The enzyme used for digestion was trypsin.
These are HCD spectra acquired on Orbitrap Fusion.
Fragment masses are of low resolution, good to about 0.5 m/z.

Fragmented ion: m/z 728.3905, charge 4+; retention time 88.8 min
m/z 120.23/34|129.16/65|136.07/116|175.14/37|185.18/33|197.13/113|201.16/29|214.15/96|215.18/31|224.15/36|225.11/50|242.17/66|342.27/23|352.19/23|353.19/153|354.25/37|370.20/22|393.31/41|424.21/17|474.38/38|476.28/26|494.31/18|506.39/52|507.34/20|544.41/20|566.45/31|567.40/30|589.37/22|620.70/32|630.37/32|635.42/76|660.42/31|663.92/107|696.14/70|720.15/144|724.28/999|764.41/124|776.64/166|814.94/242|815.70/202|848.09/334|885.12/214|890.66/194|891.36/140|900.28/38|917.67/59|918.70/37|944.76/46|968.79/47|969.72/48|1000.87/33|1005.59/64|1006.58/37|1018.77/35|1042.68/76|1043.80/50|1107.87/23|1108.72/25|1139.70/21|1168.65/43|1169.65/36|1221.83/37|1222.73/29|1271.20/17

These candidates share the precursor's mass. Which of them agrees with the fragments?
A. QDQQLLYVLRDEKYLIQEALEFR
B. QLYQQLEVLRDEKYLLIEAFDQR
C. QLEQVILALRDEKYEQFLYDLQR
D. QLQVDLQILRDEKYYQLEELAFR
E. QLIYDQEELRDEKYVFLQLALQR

D, which is QLQVDLQILRDEKYYQLEELAFR. Matches among the b and y ions: 6 for A, 3 for B, 9 for C, 20 for D and 6 for E.

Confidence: almost certain, 99%
Explained peaks:
parent-H2O++++: 724.28
y20+++: 848.09
y19+++: 814.94
y21+++: 890.66
y18+++: 776.64
b3-NH3: 353.19
y6: 764.41
Imm-Y: 136.07
y3++: 197.13
a2: 214.15
y5: 635.42
b2: 242.17
y8: 1005.59
y4: 506.39
b2-NH3: 225.11
y9: 1168.65
y3: 393.31
y1: 175.14
b3-NH3 13C: 354.25
y8 13C: 1006.58
y19++: 1221.83
y9 13C: 1169.65
b2-H2O: 224.15
Imm-F: 120.23
y17++: 1107.87
a3: 342.27
b3-H2O: 352.19
b3: 370.20
y4 13C: 507.34